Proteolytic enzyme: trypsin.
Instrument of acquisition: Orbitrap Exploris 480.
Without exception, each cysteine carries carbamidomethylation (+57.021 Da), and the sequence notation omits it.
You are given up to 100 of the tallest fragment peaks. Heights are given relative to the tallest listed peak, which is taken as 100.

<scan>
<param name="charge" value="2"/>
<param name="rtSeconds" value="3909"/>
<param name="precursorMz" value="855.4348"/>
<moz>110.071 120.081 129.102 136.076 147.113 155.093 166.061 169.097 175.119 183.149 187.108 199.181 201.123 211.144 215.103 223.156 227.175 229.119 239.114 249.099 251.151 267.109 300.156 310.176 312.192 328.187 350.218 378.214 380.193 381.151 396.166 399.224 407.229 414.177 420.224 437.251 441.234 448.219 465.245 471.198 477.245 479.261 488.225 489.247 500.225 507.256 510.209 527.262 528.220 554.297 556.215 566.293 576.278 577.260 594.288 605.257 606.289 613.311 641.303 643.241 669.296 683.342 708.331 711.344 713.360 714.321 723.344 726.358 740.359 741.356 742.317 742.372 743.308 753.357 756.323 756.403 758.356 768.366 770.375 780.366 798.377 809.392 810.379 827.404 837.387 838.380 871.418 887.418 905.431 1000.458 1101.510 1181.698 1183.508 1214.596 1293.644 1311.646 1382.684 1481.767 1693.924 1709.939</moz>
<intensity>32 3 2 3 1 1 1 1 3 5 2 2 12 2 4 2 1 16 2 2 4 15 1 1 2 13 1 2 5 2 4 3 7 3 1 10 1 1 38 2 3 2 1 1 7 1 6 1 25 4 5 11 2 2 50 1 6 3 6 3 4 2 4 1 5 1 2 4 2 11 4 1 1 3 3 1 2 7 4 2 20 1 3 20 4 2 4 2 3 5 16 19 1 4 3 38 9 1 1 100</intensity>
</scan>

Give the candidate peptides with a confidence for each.
1) DIVAPITETSEFPYK, 99%

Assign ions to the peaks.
[(120.081, "imm. F"), (129.102, "y(1)-H2O"), (136.076, "imm. Y"), (147.113, "y(1)"), (201.123, "a(2)"), (229.119, "b(2)"), (310.176, "y(2)"), (312.192, "internal-PIT"), (328.187, "b(3)"), (399.224, "b(4)"), (407.229, "y(3)"), (441.234, "internal-PITE"), (554.297, "y(4)"), (683.342, "y(5)"), (770.375, "y(6)"), (871.418, "y(7)"), (1000.458, "y(8)"), (1101.510, "y(9)"), (1214.596, "y(10)"), (1293.644, "y(11)-H2O"), (1311.646, "y(11)"), (1382.684, "y(12)")]

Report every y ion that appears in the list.
y1, y2, y3, y4, y5, y6, y7, y8, y9, y10, y11 and y12.